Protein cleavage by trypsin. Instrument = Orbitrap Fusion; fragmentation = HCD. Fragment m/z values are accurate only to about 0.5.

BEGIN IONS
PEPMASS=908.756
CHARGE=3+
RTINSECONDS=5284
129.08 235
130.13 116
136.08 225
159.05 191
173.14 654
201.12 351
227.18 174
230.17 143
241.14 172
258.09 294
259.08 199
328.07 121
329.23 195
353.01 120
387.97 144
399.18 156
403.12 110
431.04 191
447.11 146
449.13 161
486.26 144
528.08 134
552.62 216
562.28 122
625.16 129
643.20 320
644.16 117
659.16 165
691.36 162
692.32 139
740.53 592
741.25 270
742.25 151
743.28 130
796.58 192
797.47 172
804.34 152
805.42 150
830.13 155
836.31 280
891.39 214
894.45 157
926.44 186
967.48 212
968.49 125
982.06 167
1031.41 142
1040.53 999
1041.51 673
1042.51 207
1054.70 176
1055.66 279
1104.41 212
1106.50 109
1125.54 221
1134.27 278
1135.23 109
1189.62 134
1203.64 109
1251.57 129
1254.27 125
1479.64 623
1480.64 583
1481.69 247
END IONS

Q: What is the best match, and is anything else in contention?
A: SLQESAEEEELPMFHYIEINGMK
Chance of being right: 99%

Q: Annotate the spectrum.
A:
449.13 y4
562.28 y5
691.36 y6
804.34 y7
967.48 y8
1251.57 y10
1479.64 y12
740.53 y12^2
926.44 y15^2
1134.27 y19^2
201.12 b2
329.23 b3
129.08 y1-18
173.14 a2
1104.41 y9 or a10
136.08 imm Y
968.49 y8 M+1
1480.64 y12 M+1